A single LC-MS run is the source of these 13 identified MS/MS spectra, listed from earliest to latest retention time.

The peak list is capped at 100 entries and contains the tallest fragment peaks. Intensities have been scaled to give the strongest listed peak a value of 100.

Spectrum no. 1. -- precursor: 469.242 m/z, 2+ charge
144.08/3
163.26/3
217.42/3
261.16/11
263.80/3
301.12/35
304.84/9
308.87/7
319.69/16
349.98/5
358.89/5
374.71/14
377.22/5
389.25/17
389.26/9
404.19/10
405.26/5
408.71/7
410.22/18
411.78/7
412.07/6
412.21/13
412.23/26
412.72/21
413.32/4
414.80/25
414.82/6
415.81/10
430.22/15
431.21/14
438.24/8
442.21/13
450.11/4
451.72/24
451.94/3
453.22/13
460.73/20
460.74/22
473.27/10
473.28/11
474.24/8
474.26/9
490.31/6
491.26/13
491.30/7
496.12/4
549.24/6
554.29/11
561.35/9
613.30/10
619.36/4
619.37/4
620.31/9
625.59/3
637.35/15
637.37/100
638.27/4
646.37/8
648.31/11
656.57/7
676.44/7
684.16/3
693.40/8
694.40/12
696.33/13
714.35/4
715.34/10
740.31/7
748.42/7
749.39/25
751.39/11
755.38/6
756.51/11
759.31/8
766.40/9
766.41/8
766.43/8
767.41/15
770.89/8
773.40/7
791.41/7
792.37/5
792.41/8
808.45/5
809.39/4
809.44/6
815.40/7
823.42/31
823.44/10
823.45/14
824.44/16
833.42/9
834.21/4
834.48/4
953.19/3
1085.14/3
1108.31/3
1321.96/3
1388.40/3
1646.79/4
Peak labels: [(637.37, "y5"), (301.12, "b3"), (823.42, "y7"), (412.23, "y7(2+)"), (749.39, "y6-17"), (460.73, "precursor-17(2+)"), (389.25, "y3"), (374.71, "y6-18(2+)"), (261.16, "y2"), (473.27, "y4-17"), (766.41, "y6"), (748.42, "y6-18"), (490.31, "y4"), (549.24, "b5"), (377.22, "int FTK"), (619.36, "y5-18"), (144.08, "a2")]
Candidate peptides:
1. NGEFTKNK (prob. 0.99)
Modifications: none; Calculated monoisotopic mass: 936.4665 Da; Intensity explained: 31%; Bonds covered: 6 of 7; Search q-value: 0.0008; Precursor neutral mass: 936.469 Da

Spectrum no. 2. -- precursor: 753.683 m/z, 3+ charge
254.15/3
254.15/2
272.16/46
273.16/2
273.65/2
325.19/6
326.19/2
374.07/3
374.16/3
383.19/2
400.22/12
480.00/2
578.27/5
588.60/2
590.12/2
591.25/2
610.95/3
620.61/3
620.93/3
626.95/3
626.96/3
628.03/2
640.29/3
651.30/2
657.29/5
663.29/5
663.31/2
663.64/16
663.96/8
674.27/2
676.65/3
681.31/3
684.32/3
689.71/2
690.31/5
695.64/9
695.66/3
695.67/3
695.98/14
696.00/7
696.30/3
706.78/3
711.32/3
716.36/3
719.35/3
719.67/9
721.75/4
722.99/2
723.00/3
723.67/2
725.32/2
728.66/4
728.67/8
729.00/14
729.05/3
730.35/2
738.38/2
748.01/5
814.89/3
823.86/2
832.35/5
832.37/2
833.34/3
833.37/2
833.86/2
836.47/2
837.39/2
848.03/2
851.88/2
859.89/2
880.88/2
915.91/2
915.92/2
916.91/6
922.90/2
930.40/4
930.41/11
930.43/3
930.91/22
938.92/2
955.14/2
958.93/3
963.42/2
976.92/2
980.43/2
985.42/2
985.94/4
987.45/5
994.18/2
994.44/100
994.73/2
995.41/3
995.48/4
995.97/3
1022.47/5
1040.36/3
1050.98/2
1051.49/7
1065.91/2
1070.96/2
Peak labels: [(994.44, "b20(2+)"), (272.16, "y3"), (930.91, "b19(2+) isotope"), (400.22, "y4"), (930.41, "b19(2+)"), (325.19, "int PVQ"), (748.01, "precursor-17(3+)"), (832.35, "b17(2+)"), (1022.47, "y20(2+)"), (985.94, "b20-17(2+)"), (684.32, "int PHHQSP"), (254.15, "y3-18"), (374.16, "b5"), (1050.98, "y21(2+)"), (985.42, "b20-18(2+)"), (383.19, "y4-17"), (880.88, "b18(2+)")]
Candidate peptides:
1. ASGASDTPHHQSPSSESPVQPVG (prob. 0.90)
Modifications: none; Calculated monoisotopic mass: 2258.0200 Da; Intensity explained: 44%; Bonds covered: 7 of 22; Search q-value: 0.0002; Precursor neutral mass: 2258.027 Da

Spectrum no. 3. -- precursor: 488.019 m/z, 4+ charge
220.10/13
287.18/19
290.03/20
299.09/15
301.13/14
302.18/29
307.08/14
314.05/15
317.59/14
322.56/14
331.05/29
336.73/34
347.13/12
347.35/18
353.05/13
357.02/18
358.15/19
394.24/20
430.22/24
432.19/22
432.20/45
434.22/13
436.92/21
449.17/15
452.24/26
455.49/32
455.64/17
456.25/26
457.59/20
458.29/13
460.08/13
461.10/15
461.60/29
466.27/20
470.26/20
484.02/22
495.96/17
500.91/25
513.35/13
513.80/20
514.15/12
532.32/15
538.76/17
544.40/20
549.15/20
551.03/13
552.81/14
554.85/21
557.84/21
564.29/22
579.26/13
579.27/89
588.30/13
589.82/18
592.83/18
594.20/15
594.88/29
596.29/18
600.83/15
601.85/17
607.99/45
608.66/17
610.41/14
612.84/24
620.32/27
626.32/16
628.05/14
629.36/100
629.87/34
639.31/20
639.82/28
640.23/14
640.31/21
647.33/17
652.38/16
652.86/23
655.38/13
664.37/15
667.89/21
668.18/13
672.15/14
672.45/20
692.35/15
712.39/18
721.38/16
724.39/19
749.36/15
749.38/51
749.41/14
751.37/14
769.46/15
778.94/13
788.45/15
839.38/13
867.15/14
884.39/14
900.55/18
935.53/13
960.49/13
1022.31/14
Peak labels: [(629.36, "y10(2+)"), (579.27, "b5"), (749.38, "b7"), (432.20, "b4"), (336.73, "y5(2+)"), (639.82, "b11(2+) isotope"), (544.40, "y4"), (672.45, "y5"), (639.31, "b11(2+)"), (394.24, "y6(2+)"), (358.15, "b3-17"), (900.55, "y7"), (769.46, "y6-18"), (692.35, "b6"), (532.32, "y8(2+)"), (778.94, "y13-18(2+)")]
Candidate peptides:
1. RSMGFIGHYLDQKRLK (prob. 0.99)
Modifications: none; Calculated monoisotopic mass: 1948.0465 Da; Intensity explained: 25%; Bonds covered: 9 of 15; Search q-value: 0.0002; Precursor neutral mass: 1948.047 Da

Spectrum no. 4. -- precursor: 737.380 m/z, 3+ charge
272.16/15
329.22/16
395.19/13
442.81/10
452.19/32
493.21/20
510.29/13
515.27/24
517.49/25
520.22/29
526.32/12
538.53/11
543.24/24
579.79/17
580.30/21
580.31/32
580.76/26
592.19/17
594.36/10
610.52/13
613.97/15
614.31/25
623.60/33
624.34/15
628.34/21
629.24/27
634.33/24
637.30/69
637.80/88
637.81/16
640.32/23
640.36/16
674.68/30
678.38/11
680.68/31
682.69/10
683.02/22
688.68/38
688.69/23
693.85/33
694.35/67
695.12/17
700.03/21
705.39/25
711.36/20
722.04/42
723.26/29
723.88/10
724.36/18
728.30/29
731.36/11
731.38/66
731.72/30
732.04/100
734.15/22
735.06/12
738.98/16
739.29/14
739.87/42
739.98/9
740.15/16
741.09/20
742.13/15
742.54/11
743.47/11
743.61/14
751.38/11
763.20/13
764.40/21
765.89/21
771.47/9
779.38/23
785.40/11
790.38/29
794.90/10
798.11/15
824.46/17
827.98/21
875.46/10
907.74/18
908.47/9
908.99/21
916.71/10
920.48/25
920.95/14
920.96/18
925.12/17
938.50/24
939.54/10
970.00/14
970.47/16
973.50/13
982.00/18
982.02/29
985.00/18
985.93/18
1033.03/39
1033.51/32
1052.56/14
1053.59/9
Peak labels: [(637.80, "b11(2+) isotope"), (637.30, "b11(2+)"), (694.35, "y6-17"), (731.38, "precursor-18(3+)"), (693.85, "b12(2+)"), (680.68, "y17(3+)"), (515.27, "b9(2+)"), (779.38, "y13-17(2+)"), (764.40, "b7"), (711.36, "y6"), (982.00, "b17(2+)"), (579.79, "b10(2+)"), (824.46, "y7"), (329.22, "int LSK"), (272.16, "b3"), (624.34, "y5"), (1052.56, "y9"), (970.00, "y16(2+)"), (395.19, "y3"), (973.50, "b17-17(2+)"), (785.40, "b14-17(2+)"), (723.88, "y12(2+)"), (908.47, "b16(2+)")]
Candidate peptides:
1. IGTVHQQQHEDILSKTFTQ (prob. 0.99)
Modifications: none; Calculated monoisotopic mass: 2209.1127 Da; Intensity explained: 28%; Bonds covered: 11 of 18; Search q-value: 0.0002; Precursor neutral mass: 2209.118 Da

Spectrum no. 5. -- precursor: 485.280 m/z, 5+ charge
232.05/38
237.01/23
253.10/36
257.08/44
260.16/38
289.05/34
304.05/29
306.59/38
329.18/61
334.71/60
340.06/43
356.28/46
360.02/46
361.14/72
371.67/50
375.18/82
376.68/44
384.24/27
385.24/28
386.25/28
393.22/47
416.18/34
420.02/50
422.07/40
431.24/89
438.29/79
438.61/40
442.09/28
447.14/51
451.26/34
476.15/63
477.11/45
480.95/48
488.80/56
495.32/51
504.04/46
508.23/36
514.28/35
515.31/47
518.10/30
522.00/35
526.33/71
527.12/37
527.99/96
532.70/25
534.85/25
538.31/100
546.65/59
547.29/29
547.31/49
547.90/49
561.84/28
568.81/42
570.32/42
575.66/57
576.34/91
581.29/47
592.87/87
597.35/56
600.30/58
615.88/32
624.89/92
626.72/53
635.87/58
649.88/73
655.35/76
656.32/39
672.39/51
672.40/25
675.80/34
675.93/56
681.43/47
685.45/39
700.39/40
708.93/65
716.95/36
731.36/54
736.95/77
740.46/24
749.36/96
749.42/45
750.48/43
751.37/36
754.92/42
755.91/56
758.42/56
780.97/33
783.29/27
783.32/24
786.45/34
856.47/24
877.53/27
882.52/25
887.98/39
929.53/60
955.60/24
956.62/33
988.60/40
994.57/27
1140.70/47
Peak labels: [(749.36, "b6"), (624.89, "y11(2+)"), (375.18, "b6(2+)"), (929.53, "y17-18(2+)"), (488.80, "y8(2+)"), (731.36, "b6-18"), (681.43, "y12(2+)"), (685.45, "y6-64"), (716.95, "y13(2+)"), (780.97, "y14(2+)"), (615.88, "y11-18(2+)"), (547.29, "b4"), (877.53, "y7"), (384.24, "b3")]
Candidate peptides:
1. RNLYSDLQALGSKVKAQKKKM[Oxidation] (prob. 0.90)
Modifications: oxidation on M21; Calculated monoisotopic mass: 2421.3526 Da; Intensity explained: 15%; Bonds covered: 9 of 20; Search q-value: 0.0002; Precursor neutral mass: 2421.364 Da

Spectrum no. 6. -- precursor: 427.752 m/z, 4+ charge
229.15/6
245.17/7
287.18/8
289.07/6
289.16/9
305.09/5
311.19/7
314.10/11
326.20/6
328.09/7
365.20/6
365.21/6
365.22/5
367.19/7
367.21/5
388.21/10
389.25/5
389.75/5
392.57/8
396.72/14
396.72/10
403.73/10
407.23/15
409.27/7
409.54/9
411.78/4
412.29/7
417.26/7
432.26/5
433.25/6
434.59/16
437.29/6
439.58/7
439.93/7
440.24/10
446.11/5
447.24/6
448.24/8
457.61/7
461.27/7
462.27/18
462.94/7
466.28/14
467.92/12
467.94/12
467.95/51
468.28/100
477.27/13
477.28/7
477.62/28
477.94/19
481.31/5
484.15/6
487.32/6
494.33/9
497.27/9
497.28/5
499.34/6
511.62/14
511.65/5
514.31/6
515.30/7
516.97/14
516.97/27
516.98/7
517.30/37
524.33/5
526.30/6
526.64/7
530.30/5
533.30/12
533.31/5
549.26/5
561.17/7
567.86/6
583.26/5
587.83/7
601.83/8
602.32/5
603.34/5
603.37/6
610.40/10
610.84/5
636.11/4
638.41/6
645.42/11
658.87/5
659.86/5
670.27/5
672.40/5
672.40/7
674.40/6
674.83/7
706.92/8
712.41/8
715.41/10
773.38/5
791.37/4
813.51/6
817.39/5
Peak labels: [(407.23, "b11(3+)"), (396.72, "b7(2+)"), (477.27, "b13(3+)"), (645.42, "y5"), (388.21, "b7-17(2+)"), (715.41, "b13(2+)"), (601.83, "b11-17(2+)"), (439.58, "b12(3+)"), (526.64, "b14(3+) isotope"), (526.30, "b14(3+)"), (365.20, "b3"), (447.24, "b8(2+)"), (603.34, "b5-17"), (658.87, "b12(2+)"), (672.40, "y12(2+)")]
Candidate peptides:
1. RAHVRGDTVARPLFL (prob. 0.90)
Modifications: none; Calculated monoisotopic mass: 1706.9693 Da; Intensity explained: 13%; Bonds covered: 8 of 14; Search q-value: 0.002; Precursor neutral mass: 1706.979 Da

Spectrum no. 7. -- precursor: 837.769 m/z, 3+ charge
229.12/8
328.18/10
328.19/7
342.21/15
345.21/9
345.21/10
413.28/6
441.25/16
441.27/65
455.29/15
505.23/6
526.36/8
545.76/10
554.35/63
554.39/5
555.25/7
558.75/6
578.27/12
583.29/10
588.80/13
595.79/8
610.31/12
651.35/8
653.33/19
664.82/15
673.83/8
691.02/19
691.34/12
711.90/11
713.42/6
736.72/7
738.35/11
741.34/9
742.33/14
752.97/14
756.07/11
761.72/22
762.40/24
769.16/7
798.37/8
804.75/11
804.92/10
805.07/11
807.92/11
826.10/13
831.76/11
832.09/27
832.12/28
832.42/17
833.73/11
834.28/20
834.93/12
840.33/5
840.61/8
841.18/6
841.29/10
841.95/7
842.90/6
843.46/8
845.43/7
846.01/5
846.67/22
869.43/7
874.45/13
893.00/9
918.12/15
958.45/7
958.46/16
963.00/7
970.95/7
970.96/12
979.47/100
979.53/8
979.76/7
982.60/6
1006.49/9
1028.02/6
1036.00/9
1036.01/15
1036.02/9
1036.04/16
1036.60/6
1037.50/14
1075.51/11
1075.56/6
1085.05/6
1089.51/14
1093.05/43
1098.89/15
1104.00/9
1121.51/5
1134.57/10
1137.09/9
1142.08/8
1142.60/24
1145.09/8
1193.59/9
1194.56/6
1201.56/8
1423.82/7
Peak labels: [(979.47, "y18(2+)"), (441.27, "b4"), (554.35, "b5"), (832.09, "precursor-17(3+)"), (958.46, "y9"), (455.29, "int EVLL"), (664.82, "y12-18(2+)"), (1036.01, "y19(2+)"), (342.21, "int EVL"), (1089.51, "y10"), (711.90, "b13(2+)"), (831.76, "precursor-18(3+)"), (738.35, "y13(2+)"), (804.75, "y22(3+)"), (1075.51, "b20-17(2+)"), (1134.57, "b21(2+)"), (345.21, "y3"), (1142.08, "y21(2+)"), (229.12, "b2"), (673.83, "y12(2+)"), (328.19, "b3"), (970.95, "y18-17(2+)"), (1036.60, "b10"), (413.28, "a4")]
Candidate peptides:
1. VEVLLPDKAAEEKMNQQGADTPK (prob. 0.90)
Modifications: none; Calculated monoisotopic mass: 2510.2687 Da; Intensity explained: 36%; Bonds covered: 11 of 22; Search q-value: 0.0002; Precursor neutral mass: 2510.285 Da

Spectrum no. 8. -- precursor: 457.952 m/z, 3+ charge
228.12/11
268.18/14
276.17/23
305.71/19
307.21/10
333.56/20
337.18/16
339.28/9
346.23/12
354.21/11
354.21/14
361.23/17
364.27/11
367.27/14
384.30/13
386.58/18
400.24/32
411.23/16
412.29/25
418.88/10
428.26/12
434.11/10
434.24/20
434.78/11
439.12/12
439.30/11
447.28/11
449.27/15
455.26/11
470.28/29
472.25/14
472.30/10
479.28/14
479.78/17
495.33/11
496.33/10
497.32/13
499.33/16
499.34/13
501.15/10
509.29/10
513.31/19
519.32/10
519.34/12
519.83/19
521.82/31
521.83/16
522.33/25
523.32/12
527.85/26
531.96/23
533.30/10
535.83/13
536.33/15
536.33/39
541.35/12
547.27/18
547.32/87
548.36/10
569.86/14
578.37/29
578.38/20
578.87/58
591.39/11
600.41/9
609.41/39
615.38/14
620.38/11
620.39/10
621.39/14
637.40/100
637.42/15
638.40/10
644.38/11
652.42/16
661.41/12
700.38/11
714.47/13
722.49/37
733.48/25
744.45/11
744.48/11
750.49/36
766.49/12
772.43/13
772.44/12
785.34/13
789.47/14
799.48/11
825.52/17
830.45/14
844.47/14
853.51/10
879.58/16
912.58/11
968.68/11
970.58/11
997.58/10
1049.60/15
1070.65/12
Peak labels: [(547.32, "b5"), (470.28, "b9-18(2+)"), (434.24, "b4"), (825.52, "y8"), (536.33, "b10(2+) isotope"), (479.28, "b9(2+)"), (535.83, "b10(2+)"), (772.43, "b7"), (1070.65, "b10"), (644.38, "b6"), (744.45, "a7"), (600.41, "y6")]
Candidate peptides:
1. TGFKIPQKGILIG (prob. 0.90)
Modifications: none; Calculated monoisotopic mass: 1370.8286 Da; Intensity explained: 14%; Bonds covered: 6 of 12; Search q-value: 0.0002; Precursor neutral mass: 1370.834 Da

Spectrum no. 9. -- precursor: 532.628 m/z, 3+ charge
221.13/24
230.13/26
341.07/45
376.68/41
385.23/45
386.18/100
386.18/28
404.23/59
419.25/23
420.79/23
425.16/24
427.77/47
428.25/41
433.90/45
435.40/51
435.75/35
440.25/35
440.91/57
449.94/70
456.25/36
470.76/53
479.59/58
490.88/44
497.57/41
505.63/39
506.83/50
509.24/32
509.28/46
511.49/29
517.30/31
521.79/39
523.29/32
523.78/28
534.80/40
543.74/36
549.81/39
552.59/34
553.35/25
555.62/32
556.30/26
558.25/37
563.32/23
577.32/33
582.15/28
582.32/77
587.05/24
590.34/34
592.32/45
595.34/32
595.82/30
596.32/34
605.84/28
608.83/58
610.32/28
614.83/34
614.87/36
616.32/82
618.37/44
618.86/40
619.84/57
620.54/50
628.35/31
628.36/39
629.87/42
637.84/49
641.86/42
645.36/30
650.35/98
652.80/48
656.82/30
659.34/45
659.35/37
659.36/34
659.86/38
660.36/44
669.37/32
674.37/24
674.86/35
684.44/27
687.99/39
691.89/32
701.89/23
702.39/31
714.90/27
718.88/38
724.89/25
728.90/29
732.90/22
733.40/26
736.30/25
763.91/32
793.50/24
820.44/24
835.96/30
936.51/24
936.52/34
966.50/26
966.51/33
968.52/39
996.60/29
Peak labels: [(650.35, "b12-18(2+)"), (608.83, "b11(2+)"), (659.35, "b12(2+)"), (509.24, "y4-18"), (386.18, "b3"), (605.84, "y11(2+)"), (230.13, "a2"), (556.30, "b5"), (733.40, "b13(2+) isotope"), (732.90, "b13(2+)")]
Candidate peptides:
1. AWQIGKKGTVM[Oxidation]TFL (prob. 0.90)
Modifications: oxidation on M11; Calculated monoisotopic mass: 1594.8541 Da; Intensity explained: 10%; Bonds covered: 5 of 13; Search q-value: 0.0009; Precursor neutral mass: 1594.862 Da

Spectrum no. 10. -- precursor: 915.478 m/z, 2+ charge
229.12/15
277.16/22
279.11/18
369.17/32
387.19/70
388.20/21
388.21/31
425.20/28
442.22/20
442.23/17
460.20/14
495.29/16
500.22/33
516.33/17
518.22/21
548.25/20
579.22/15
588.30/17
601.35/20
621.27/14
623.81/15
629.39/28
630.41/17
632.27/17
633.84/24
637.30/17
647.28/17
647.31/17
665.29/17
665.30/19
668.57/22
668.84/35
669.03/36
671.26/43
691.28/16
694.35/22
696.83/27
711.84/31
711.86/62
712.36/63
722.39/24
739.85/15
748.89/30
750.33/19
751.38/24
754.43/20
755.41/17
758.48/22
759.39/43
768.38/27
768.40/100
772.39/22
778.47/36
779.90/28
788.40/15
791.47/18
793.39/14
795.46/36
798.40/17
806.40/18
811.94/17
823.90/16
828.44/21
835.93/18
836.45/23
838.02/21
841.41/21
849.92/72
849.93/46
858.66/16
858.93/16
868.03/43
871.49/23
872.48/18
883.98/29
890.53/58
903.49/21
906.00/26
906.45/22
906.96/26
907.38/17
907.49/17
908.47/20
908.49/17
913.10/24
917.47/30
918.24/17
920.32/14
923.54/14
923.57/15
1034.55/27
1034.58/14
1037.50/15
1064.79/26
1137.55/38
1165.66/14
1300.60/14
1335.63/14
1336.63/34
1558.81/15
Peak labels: [(768.40, "b14(2+)"), (387.19, "b4"), (712.36, "b13(2+) isotope"), (711.86, "b13(2+)"), (849.93, "b15(2+)"), (759.39, "b14-18(2+)"), (795.46, "y7"), (500.22, "b5-18"), (369.17, "b4-18"), (779.90, "y13(2+)"), (906.96, "precursor-17(2+)"), (722.39, "y12(2+)"), (836.45, "y14(2+)"), (277.16, "y2-18"), (518.22, "b5"), (841.41, "b15-17(2+)"), (665.30, "b6"), (907.38, "b8"), (647.28, "b6-18"), (495.29, "y4"), (623.81, "b11-18(2+)"), (1558.81, "y13"), (923.57, "y8"), (1034.58, "y9-17"), (1165.66, "y10")]
Candidate peptides:
1. ASLDMFNQKTKASLYL (prob. 0.99)
Modifications: none; Calculated monoisotopic mass: 1828.9393 Da; Intensity explained: 32%; Bonds covered: 11 of 15; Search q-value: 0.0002; Precursor neutral mass: 1828.941 Da

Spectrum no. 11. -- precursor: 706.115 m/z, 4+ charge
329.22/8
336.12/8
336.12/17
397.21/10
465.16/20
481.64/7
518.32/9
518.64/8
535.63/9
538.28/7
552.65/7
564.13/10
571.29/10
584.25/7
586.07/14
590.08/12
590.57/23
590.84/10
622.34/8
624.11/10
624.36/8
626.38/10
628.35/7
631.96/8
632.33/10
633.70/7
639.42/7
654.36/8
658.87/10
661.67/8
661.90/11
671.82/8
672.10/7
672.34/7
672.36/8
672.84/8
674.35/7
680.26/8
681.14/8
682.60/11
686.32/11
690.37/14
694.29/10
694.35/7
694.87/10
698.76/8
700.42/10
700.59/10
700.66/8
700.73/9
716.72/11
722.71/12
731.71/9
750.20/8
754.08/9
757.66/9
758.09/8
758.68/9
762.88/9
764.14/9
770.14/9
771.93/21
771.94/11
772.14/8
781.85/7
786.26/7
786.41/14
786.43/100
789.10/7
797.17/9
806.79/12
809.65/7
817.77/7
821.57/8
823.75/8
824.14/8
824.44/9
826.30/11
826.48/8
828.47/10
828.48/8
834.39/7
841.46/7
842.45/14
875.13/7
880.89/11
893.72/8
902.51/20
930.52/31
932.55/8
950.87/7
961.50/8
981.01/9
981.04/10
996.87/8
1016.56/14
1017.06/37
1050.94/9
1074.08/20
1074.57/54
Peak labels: [(786.43, "y20(3+)"), (930.52, "y15(2+)"), (771.93, "y12(2+)"), (1074.08, "y18(2+)"), (465.16, "b4"), (1016.56, "y17(2+)"), (828.47, "y13(2+)"), (397.21, "int PIDA"), (981.04, "y16(2+)"), (754.08, "y19(3+)"), (654.36, "y16(3+)"), (622.34, "y21(4+)"), (336.12, "b3"), (552.65, "y13(3+)")]
Candidate peptides:
1. GDYEPIDATGFININSLRLKEYHR (prob. 0.90)
Modifications: none; Calculated monoisotopic mass: 2820.4195 Da; Intensity explained: 24%; Bonds covered: 9 of 23; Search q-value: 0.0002; Precursor neutral mass: 2820.431 Da

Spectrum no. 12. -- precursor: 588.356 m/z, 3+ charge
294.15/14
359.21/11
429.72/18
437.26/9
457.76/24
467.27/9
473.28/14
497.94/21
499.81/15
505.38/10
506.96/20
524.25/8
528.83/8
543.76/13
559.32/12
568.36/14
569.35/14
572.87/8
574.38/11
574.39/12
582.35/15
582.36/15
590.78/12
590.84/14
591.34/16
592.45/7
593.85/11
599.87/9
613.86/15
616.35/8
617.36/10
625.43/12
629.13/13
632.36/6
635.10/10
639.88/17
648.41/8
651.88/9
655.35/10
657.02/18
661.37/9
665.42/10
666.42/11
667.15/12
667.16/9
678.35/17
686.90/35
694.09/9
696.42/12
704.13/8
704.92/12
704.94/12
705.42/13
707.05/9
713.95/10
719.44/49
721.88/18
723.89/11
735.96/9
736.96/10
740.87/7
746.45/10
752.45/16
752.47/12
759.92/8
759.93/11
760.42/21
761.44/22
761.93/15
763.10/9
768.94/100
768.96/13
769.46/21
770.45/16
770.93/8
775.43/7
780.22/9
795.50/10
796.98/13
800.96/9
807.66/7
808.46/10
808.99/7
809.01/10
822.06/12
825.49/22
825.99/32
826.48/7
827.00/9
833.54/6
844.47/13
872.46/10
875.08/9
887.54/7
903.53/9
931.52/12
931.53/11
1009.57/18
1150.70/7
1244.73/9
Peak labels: [(768.94, "y13(2+)"), (719.44, "y6"), (825.99, "y14(2+) isotope"), (457.76, "b8-17(2+)"), (825.49, "y14(2+)"), (760.42, "y13-17(2+)"), (613.86, "b11-17(2+)"), (582.35, "precursor-18(3+)"), (294.15, "y2"), (705.42, "y12(2+) isotope"), (931.52, "b8"), (704.92, "y12(2+)"), (759.93, "y13-18(2+)"), (903.53, "a8"), (648.41, "y5"), (808.99, "b14(2+)")]
Candidate peptides:
1. LLQTKPSYLAKLIFQ (prob. 0.99)
Modifications: none; Calculated monoisotopic mass: 1762.0393 Da; Intensity explained: 27%; Bonds covered: 8 of 14; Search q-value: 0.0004; Precursor neutral mass: 1762.046 Da

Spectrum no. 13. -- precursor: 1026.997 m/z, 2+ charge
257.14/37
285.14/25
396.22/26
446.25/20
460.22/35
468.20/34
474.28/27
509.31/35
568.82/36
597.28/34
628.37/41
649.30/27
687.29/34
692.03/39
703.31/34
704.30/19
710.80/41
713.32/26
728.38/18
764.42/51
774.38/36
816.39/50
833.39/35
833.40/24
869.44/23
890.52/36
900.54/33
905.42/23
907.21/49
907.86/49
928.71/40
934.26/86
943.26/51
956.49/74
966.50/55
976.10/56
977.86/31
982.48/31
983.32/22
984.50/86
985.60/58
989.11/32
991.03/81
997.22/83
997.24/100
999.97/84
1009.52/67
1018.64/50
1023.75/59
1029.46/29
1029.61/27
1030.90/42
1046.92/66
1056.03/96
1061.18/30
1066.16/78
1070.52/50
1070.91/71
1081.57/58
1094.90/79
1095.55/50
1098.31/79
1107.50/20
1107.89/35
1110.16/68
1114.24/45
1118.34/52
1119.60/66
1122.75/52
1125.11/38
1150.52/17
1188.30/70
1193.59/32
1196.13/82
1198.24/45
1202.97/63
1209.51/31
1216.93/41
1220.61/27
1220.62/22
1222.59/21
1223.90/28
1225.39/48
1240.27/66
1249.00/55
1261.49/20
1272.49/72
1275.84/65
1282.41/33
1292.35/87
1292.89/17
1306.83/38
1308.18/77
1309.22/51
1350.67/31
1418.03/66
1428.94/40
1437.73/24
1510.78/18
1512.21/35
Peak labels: [(816.39, "b7"), (703.31, "b6"), (982.48, "b17(2+)"), (1350.67, "y12"), (649.30, "y5"), (1220.61, "b11"), (833.40, "y7"), (1437.73, "y13"), (1107.50, "b10")]
Candidate peptides:
1. [Acetyl]-MQKDASLSGFLPSFQHFA (prob. 0.90)
Modifications: acetylation on the N-terminus; Calculated monoisotopic mass: 2051.9775 Da; Intensity explained: 6%; Bonds covered: 7 of 17; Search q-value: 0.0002; Precursor neutral mass: 2051.979 Da

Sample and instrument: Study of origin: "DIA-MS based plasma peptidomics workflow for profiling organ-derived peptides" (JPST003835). Organism: Mus musculus. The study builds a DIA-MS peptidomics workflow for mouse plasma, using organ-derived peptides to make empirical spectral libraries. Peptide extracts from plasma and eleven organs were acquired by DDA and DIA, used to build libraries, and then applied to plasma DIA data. Sample conditions: material: liver; extract: endogenous peptide extract. The spectra come from peptides that were not subjected to protease digestion. Acquired on timsTOF HT.